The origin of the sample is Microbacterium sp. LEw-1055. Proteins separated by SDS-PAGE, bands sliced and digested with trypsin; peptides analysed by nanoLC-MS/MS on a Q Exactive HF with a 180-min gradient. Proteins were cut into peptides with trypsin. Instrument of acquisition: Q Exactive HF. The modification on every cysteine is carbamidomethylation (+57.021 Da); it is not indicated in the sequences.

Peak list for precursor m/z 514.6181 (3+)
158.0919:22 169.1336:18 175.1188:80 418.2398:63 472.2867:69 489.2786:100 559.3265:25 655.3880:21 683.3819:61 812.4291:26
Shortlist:
#1 ALRDGGLEQLAATAR (0.90)
Modifications: none; Elemental formula: C64H112N22O22; Error: +0.2 ppm; Cleavages seen: 5 of 14; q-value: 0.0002; Residues whose order the peaks leave open: A1-L7, Q9-L10, A12-A14
Marked peaks: {"y1-NH3": 158.0919, "y1": 175.1188, "y4": 418.2398, "y5": 489.2786, "a7": 655.3880, "b7": 683.3819, "b8": 812.4291}